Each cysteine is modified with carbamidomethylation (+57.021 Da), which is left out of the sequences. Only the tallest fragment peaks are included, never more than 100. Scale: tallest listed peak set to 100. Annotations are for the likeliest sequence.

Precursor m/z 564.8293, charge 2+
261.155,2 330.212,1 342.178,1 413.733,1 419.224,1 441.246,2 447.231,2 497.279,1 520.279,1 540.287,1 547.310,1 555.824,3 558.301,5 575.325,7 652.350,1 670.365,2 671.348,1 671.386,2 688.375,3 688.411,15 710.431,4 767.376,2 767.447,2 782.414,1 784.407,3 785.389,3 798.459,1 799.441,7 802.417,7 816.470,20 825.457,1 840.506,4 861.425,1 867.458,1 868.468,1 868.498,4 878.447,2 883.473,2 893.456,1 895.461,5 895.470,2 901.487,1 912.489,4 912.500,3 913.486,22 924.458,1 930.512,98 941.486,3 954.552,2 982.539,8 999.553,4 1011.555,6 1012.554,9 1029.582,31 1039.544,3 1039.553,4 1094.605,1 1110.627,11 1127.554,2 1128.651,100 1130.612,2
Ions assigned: 261.155: y2 +NK; 419.224: y4 +GT; 575.325: y5 +R; 688.411: y6 +I; 816.470: y7 +Q; 930.512: y8 +N; 1029.582: y9 +V; 441.246: b4; 710.431: b6 +IR; 767.447: b7 +G; 868.498: b8 +T; 982.539: b9 +N; 558.301: y5-NH3; 671.386: y6-NH3; 798.459: y7-H2O; 799.441: y7-NH3; 912.500: y8-H2O; 913.486: y8-NH3; 1012.554: y9-NH3; 840.506: a8; 954.552: a9; 555.824: p-H2O^2; 1128.651: p; 342.178: internal VNQ
Ranking:
#1 VVNQIRGTNK (99%)
Precursor error: +2.6 ppm
Explained intensity: 79%
Cleavages seen: 9 of 9
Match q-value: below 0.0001
Source protein: T9SS C-terminal target domain-containing protein (D1632_04965, A0A3M7LFJ5)
Precursor neutral mass: 1127.644 Da

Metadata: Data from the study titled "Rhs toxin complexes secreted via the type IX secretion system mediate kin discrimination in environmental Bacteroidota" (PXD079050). Species of origin: Chryseobacterium nematophagum. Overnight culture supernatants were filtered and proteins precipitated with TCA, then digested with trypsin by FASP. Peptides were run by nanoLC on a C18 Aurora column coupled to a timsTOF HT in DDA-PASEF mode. Sample conditions: material: culture supernatant (secreted proteins); genotype: wild type; time: overnight culture; extract: TCA precipitation. Proteins were digested with trypsin. Data acquired on timsTOF HT.